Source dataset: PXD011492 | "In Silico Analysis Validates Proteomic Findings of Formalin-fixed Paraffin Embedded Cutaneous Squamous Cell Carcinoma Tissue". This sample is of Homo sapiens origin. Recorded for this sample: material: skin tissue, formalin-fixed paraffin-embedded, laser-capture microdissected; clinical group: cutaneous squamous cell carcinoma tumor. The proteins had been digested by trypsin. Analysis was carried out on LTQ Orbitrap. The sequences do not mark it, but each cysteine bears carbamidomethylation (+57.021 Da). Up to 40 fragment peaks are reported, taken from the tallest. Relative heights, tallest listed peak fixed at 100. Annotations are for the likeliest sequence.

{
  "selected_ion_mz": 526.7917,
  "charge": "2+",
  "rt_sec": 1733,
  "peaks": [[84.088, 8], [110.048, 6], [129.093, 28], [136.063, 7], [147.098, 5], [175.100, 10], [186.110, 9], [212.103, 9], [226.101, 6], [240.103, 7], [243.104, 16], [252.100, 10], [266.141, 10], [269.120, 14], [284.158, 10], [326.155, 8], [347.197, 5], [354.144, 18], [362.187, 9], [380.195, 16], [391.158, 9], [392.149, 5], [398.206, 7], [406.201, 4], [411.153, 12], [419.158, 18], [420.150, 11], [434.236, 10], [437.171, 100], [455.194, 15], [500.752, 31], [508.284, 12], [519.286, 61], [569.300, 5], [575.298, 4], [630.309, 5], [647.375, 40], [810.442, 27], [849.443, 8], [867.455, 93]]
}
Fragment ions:
y5 519.286
y6 647.375
y7 810.442
y8 867.455
y8²⁺ 434.236
b4 406.201
y8-H2O 849.443
Best match: GKGYKGVTSR (prob. 0.90)
Protein: Large ribosomal subunit protein uL3 (RPL3, P39023); Protein positions: 225-234; Neutral mass: 1051.569 Da; Order not shown by the fragments: G1-K2, G6-R10